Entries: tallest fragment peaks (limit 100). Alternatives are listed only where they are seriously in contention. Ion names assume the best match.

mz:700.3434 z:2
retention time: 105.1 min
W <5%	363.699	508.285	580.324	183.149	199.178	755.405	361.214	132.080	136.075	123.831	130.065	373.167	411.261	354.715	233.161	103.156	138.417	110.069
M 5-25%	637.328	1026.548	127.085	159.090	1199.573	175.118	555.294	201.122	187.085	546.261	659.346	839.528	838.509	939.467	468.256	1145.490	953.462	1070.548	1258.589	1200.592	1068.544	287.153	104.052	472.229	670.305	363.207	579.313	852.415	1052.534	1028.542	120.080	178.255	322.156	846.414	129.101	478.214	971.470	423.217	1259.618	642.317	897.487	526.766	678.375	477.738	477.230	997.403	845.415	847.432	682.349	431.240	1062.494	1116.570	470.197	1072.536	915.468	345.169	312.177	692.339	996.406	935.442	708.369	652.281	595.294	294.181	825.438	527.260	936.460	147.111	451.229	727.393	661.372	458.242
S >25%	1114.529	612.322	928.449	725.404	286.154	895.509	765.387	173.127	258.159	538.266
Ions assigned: 175.118 [y1 +R], 451.229 [y3 +FE], 637.328 [y5 +VS], 765.387 [y6 +Q], 928.449 [y7 +Y], 1114.529 [y8 +W], 286.154 [b2 +VW], 472.229 [b3 +W], 258.159 [a2], 120.080 [F immonium], 136.075 [Y immonium], 159.090 [W immonium]
Hits:
1. VWWYQVSFER	99%
PTMs: none; Theoretical neutral mass: 1398.6721 Da; Mass error: +0.1 ppm; Backbone bonds with an ion: 6 of 9; Precursor neutral mass: 1398.672 Da; Order not shown by the fragments: V1-W2, V6-S7, F8-E9
Looks chimeric with: LPENESLSTVMGILGSGVHR/3 at m/z 699.37, with 312.177 [y2], 555.294 [y5], 612.322 [y6], 670.305 [b6], 725.404 [y7], 895.509 [y9], 971.470 [b9], 1026.548 [y10], 1258.589 [b12]

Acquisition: Sample conditions: organism: Saccharomyces cerevisiae. Digested with trypsin. Ion dissociation was performed by HCD.